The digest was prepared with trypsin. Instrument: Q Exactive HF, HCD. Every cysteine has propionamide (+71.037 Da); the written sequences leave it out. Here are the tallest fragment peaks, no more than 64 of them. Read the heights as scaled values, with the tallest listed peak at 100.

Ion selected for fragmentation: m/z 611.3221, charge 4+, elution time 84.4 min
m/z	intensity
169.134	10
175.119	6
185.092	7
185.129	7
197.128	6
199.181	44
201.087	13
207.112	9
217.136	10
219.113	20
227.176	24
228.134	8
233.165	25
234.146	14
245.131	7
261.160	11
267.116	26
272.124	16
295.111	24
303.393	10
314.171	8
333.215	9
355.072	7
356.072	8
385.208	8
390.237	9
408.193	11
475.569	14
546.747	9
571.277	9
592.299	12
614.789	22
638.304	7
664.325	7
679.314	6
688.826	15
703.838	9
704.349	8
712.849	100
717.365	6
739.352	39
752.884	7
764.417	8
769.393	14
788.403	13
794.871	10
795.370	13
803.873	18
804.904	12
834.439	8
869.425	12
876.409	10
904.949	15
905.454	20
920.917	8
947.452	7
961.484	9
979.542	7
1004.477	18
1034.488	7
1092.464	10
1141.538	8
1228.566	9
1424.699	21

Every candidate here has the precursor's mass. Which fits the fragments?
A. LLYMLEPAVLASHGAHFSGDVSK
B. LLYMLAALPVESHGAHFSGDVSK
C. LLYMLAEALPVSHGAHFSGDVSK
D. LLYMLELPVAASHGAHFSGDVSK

C
In terms of matched b and y ions, the counts are 15 for A, 17 for B, 23 for C and 15 for D.

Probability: 0.99
Annotation: internal PV-CO = 169.134; internal LA = 185.129; internal PV = 197.128; a2+ = 199.181; internal AE = 201.087; internal ML-CO = 217.136; b2+ = 227.176; y2+ = 234.146; internal ML = 245.131; internal YM-CO = 267.116; internal AEA = 272.124; internal YM = 295.111; internal LAE = 314.171; y3+ = 333.215; internal LAEA = 385.208; b3+ = 390.237; internal LYM = 408.193; y14+++ = 475.569; y11++ = 571.277; y6+ = 592.299; y12++ = 614.789; y13++ = 664.325; y14-H2O++ = 703.838; y14-NH3++ = 704.349; y14++ = 712.849; y7+ = 739.352; y15++ = 769.393; y16++ = 804.904; b7+ = 834.439; y17++ = 869.425; y8+ = 876.409; y18++ = 904.949; y18++ isotope = 905.454; y9+ = 947.452; y19++ = 961.484; y10+ = 1004.477; y11+ = 1141.538; y12+ = 1228.566; y14+ = 1424.699